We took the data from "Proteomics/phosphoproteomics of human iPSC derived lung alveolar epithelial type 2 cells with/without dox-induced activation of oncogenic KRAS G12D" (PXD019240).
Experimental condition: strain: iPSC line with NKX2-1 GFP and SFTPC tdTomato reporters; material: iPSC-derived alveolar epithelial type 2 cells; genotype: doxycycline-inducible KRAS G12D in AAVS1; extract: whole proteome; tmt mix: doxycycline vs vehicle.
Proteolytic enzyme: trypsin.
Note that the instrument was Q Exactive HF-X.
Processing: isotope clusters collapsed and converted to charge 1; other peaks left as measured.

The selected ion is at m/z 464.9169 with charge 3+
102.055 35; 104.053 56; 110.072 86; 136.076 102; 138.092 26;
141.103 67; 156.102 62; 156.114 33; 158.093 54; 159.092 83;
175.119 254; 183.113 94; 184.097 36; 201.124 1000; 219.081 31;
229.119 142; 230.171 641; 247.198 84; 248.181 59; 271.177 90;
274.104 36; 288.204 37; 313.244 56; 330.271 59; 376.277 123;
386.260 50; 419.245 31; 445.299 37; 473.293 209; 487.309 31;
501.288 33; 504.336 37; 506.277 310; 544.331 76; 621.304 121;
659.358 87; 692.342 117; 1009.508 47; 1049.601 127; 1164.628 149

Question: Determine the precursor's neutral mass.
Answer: 1391.729 Da, i.e. (m/z − 1.00728) × 3.

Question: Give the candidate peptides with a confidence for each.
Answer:
#1 DLDK(+229.16)ADSMIR [very high, 99%]

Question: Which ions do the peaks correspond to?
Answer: {"y1": 175.119, "y2": 288.204, "y3": 419.245, "y4": 506.277, "y5": 621.304, "y6": 692.342, "y7": 1049.601, "y8": 1164.628, "b2": 229.119, "y1-17": 158.093, "y2-17": 271.177, "a2": 201.124, "internal SM": 219.081, "internal ADS": 274.104, "internal DK(+229.16)-28": 445.299, "internal DK(+229.16)": 473.293, "internal DK(+229.16)A": 544.331, "internal DK(+229.16)AD": 659.358, "imm(M)": 104.053, "intact tag": 230.171}